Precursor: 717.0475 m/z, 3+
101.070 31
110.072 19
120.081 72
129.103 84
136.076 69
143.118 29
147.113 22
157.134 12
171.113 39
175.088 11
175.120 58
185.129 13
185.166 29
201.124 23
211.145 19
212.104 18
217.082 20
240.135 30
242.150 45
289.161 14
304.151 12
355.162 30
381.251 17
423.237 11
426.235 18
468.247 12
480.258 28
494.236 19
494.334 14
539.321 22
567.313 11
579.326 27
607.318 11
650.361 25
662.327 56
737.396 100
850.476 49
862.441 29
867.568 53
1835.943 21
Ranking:
1) VLTEAQTDEQALLSAVGTFR (90%)
PTMs: none
Intensity explained: 37%
Bond coverage: 8 of 19
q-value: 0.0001
Neutral mass: 2148.121 Da
Matched peaks: 175.120 [y1]; 423.237 [y3]; 480.258 [y4]; 579.326 [y5]; 650.361 [y6]; 737.396 [y7]; 850.476 [y8]; 1835.943 [y17]; 185.166 [a2]; 101.070 [Q immonium]; 120.081 [F immonium]

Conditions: Recorded for this sample: material: cell pellet. Protease: trypsin. The peptides were measured on Q Exactive.